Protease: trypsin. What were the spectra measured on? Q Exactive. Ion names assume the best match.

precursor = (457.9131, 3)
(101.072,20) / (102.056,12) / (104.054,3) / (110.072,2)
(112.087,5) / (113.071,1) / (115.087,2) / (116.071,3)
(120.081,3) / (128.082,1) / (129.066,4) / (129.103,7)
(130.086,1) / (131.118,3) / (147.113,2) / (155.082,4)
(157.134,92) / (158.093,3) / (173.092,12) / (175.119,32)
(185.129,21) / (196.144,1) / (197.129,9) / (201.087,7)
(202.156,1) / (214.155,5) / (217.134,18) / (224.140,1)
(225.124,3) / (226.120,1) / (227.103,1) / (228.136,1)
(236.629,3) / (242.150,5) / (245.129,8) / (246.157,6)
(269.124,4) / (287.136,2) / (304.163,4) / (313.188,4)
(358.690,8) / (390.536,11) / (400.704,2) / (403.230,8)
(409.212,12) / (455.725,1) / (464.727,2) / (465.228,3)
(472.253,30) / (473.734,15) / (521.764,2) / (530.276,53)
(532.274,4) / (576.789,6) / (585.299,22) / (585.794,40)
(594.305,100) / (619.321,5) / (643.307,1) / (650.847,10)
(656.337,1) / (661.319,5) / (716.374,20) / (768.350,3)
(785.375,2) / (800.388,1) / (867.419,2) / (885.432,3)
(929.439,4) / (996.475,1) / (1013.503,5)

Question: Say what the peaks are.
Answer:
y9^2: 594.305
a2: 157.134
y8^2: 530.276
y9-NH3^2: 585.794
y1: 175.119
y9-H2O^2: 585.299
b2: 185.129
imm Q: 101.072
y7^2: 473.734
y6^2: 409.212
imm E: 102.056
y10^2: 650.847
y3: 403.230
int. LQ-CO: 214.155
int. LQ: 242.150
y5: 661.319
imm R-NH3: 112.087
b3: 313.188
y4: 532.274
y2: 304.163
y7-NH3: 929.439
y1-NH3: 158.093
y8-NH3^2: 521.764
y2-NH3: 287.136
y7-H2O^2: 464.727
y6-NH3^2: 400.704
y5-H2O: 643.307
y6-NH3: 800.388

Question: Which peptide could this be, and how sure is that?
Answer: ALQIEREEVER
Confidence in the match: high, 99%

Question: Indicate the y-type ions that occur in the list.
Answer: y1, y2, y3, y4, y5, y6, y7, y8, y9 and y10.

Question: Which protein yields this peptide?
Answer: DNA-directed RNA polymerase subunit beta (rpoB, A1B015), residues 968 to 978.